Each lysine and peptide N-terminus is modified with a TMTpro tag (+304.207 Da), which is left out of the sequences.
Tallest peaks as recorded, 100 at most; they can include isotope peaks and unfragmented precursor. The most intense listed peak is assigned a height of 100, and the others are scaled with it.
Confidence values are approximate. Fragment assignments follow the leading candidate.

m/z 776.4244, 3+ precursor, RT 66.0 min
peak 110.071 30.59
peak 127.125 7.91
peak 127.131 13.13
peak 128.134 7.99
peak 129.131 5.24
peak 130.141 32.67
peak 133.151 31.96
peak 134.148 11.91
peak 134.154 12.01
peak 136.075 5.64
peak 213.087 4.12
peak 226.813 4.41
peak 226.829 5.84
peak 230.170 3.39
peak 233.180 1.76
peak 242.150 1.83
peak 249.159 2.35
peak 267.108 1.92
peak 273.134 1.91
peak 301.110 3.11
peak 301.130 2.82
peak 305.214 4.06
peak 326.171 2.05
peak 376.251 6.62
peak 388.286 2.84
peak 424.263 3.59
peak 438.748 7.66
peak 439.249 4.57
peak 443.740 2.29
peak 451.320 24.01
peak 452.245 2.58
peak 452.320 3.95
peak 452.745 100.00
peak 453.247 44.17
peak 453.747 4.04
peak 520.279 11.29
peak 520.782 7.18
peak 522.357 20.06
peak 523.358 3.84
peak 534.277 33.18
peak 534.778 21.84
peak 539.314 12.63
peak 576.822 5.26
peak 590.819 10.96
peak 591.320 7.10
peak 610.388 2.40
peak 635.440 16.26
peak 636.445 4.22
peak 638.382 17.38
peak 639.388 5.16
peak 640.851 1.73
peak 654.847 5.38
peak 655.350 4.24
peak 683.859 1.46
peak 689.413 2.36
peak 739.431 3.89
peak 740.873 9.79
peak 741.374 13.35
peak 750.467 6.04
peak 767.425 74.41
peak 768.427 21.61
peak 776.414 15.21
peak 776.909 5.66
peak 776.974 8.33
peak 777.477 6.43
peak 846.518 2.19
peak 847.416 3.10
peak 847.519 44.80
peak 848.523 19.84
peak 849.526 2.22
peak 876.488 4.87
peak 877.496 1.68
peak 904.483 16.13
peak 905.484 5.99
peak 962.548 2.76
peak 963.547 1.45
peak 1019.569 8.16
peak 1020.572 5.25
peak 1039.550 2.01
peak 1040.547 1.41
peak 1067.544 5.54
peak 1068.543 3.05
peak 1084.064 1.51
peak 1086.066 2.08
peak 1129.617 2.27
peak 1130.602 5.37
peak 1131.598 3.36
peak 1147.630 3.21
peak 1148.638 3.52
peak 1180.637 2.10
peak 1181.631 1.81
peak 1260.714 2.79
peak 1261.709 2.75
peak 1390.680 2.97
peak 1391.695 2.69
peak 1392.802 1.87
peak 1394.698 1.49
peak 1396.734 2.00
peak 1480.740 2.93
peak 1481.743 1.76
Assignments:
110.07 → imm. H
127.13 → reporter
127.13 → reporter
128.13 → reporter
129.13 → reporter
130.14 → reporter
133.15 → reporter
134.15 → reporter
134.15 → reporter
136.08 → imm. Y
213.09 → int(DP)
242.15 → int(IQ)
267.11 → int(EH)
273.13 → int(HY-CO)
301.13 → int(HY)
305.21 → cleaved tag
326.17 → int(PDL)
376.25 → b1
424.26 → y5++
443.74 → b5-H2O++
451.32 → y1
452.32 → y1 13C
452.75 → b5++
453.25 → b5++ 13C
453.75 → b5++ 13C2
522.36 → y2
523.36 → y2 13C
534.28 → b6++
534.78 → b6++ 13C
539.31 → b2
590.82 → b7++
591.32 → b7++ 13C
610.39 → a3
635.44 → y3
636.45 → y3 13C
638.38 → b3
639.39 → b3 13C
654.85 → b8++
655.35 → b8++ 13C
739.43 → a4
740.87 → b10++
741.37 → b10++ 13C
750.47 → y4
767.43 → b4
768.43 → b4 13C
847.52 → y5
848.52 → y5 13C
849.53 → y5 13C2
876.49 → a5
877.50 → a5 13C
904.48 → b5
905.48 → b5 13C
962.55 → y6
963.55 → y6 13C
1019.57 → y7
1020.57 → y7 13C
1039.55 → a6
1040.55 → a6 13C
1067.54 → b6
1068.54 → b6 13C
1129.62 → y8-H2O
1130.60 → y8-NH3
1131.60 → y8-NH3 13C
1147.63 → y8
1148.64 → y8 13C
1180.64 → b7
1181.63 → b7 13C
1260.71 → y9
1261.71 → y9 13C
1480.74 → b10
1481.74 → b10 13C
Sequence: AYVEHYIQGDPDLAK 99%
Modifications: only the fixed ones | Formula: C94[13C]14H165N21[15N]4O31 | Calculated monoisotopic mass: 2326.2454 Da | Mass error: +2.5 ppm | Explained intensity: 87% | Cleavages seen: 14 of 14 | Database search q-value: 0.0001 | Residues whose order the peaks leave open: none

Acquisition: Proteins were proteolysed with trypsin. MS instrument: Orbitrap Fusion Lumos.